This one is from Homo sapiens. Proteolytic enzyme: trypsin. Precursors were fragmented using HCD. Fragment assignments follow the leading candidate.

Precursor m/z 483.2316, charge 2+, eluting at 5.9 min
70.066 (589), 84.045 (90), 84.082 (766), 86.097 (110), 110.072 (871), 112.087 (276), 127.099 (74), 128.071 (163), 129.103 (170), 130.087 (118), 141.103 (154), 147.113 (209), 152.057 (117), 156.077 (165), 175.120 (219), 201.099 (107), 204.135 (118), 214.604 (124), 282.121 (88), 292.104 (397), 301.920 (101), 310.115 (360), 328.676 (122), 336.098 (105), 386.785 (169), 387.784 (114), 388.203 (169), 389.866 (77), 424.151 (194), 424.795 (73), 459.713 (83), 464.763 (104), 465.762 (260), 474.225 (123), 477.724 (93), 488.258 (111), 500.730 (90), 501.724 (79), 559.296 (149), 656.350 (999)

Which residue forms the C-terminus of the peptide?
The residue is arginine (R).

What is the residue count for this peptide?
It contains 9 residues.

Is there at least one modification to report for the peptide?
The answer is no.

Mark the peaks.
{"70.066": "immonium P", "84.045": "immonium Q-NH3", "110.072": "immonium H", "112.087": "immonium R-NH3", "175.120": "y1", "282.121": "a3", "292.104": "b3-H2O", "310.115": "b3", "328.676": "y6++", "474.225": "parent-H2O++", "488.258": "y4", "559.296": "y5", "656.350": "y6"}

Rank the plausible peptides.
GDHPAAQNR
How sure: good, 95%
Other candidates: none found